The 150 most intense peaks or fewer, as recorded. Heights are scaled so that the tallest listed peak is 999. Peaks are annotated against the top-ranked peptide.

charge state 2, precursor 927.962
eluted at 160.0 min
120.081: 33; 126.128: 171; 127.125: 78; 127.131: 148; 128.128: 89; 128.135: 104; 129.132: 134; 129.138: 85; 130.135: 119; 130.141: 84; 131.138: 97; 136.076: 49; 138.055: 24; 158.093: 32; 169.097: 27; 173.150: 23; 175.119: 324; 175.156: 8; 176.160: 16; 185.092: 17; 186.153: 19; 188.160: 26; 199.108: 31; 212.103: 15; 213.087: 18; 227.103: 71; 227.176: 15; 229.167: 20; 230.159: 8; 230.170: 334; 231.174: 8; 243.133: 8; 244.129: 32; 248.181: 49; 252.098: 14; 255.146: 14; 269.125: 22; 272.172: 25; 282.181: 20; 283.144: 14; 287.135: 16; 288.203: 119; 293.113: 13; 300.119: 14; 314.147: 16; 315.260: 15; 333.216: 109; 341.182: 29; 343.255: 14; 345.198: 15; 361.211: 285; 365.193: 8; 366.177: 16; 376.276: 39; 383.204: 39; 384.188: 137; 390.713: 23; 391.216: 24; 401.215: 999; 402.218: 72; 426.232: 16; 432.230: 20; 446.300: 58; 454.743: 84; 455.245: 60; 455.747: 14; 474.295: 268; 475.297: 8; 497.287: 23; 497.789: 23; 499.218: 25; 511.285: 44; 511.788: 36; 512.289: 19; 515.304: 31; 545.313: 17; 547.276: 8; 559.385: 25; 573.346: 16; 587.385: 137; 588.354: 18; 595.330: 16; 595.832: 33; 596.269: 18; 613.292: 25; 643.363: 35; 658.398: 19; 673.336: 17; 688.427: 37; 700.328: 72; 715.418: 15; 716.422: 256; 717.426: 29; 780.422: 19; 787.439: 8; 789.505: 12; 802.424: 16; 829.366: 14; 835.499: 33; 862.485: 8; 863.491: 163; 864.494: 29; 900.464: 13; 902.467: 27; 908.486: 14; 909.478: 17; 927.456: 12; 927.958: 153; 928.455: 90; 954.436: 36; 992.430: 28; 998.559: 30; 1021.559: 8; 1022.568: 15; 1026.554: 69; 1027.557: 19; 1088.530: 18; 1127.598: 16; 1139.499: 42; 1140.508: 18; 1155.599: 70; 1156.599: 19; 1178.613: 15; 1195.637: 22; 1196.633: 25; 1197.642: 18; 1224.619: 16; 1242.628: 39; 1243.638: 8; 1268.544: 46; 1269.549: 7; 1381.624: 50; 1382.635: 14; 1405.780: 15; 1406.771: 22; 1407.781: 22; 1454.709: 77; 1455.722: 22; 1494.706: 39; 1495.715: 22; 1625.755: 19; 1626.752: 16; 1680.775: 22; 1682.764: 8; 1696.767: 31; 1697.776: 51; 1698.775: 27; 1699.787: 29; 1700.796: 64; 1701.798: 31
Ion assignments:
Imm-F	120.081
reporter	126.128
reporter	127.125
reporter	127.131
reporter	128.128
reporter	128.135
reporter	129.132
reporter	129.138
reporter	130.135
reporter	130.141
reporter	131.138
Imm-Y	136.076
y1-NH3	158.093
y1	175.119
int(SP)	185.092
int(PE-CO)	199.108
int(PD)	213.087
int(PE)	227.103
int(LI)	227.176
cleaved tag	230.170
cleaved tag M+1	231.174
int(IE)	243.133
y2-NH3	287.135
int(YE)	293.113
int(SPD)	300.119
a1	333.216
b1	361.211
y3-H2O	383.204
y3-NH3	384.188
y3	401.215
y3 M+1	402.218
a2	446.300
b2	474.295
b2 M+1	475.297
y4-NH3	499.218
a3	559.385
b3	587.385
y5-NH3	596.269
y5	613.292
a4	688.427
y6	700.328
b4	716.422
b4 M+1	717.426
y7	829.366
a5	835.499
b5	863.491
b5 M+1	864.494
precursor 2+	927.958
precursor 2+ M+1	928.455
y8	992.430
a6	998.559
b6	1026.554
b6 M+1	1027.557
a7	1127.598
y9	1139.499
y9 M+1	1140.508
b7	1155.599
b7 M+1	1156.599
b8-H2O	1224.619
b8	1242.628
b8 M+1	1243.638
y10	1268.544
y10 M+1	1269.549
y11	1381.624
y11 M+1	1382.635
b10	1454.709
b10 M+1	1455.722
y12	1494.706
y12 M+1	1495.715
Shortlist:
* (tmt)-MLIEFYESPDPER	very high, 99%
Molecular formula: C81[13C]4H128N17[15N]O26S
Theoretical neutral mass: 1853.9072 Da
Share of listed intensity explained: 75%
Cleavages seen: 10 of 12
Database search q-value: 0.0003
From protein: 1-acyl-sn-glycerol-3-phosphate acyltransferase epsilon (AGPAT5, Q9NUQ2)
Position in protein: 291-303
Taxon: Homo sapiens
Observed mass: 1853.909 Da
Residues the ladder does not order: P9-D10, P11-E12

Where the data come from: Taxonomy: Homo sapiens. Proteolysis was carried out with trypsin. Instrument: Q Exactive (fragmentation by HCD).